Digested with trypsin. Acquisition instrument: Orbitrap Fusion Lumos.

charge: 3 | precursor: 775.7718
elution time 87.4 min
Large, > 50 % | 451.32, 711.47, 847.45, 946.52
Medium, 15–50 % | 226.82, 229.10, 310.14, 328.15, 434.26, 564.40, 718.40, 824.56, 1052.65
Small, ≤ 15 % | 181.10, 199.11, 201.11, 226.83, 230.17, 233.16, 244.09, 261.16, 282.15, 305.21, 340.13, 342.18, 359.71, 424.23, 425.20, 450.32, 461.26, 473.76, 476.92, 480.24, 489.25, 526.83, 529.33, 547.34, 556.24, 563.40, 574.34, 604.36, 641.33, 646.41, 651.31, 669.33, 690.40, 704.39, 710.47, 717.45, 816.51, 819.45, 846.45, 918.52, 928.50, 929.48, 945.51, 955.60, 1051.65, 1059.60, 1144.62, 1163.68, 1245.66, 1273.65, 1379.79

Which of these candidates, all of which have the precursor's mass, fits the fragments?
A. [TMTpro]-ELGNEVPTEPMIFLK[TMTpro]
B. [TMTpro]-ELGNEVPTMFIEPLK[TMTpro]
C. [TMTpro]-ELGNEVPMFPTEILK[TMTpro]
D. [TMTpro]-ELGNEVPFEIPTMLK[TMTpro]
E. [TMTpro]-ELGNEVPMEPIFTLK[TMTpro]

It is A, [TMTpro]-ELGNEVPTEPMIFLK[TMTpro]. b and y ion matches: 17 for A, 11 for B, 10 for C, 10 for D and 10 for E.

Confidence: 99%
Matched peaks: [(181.10, "internal PT-H2O"), (199.11, "internal PT"), (201.11, "internal PM-CO"), (229.10, "internal PM"), (233.16, "internal IF-CO"), (244.09, "internal NE"), (261.16, "internal IF"), (305.21, "intact tag"), (310.14, "internal PTE-H2O"), (328.15, "internal PTE"), (342.18, "internal PMI"), (425.20, "internal PTEP"), (434.26, "b1"), (451.32, "y1"), (489.25, "internal PMIF"), (526.83, "y6 2+"), (529.33, "b2-H2O"), (547.34, "b2"), (556.24, "internal PTEPM"), (564.40, "y2"), (604.36, "b3"), (669.33, "internal PTEPMI"), (690.40, "y9 2+"), (711.47, "y3"), (718.40, "b4"), (819.45, "a5"), (824.56, "y4"), (847.45, "b5"), (918.52, "a6"), (928.50, "b6-H2O"), (929.48, "b6-NH3"), (946.52, "b6"), (955.60, "y5"), (1052.65, "y6"), (1144.62, "b8"), (1163.68, "y7-H2O"), (1245.66, "a9"), (1273.65, "b9"), (1379.79, "y9")]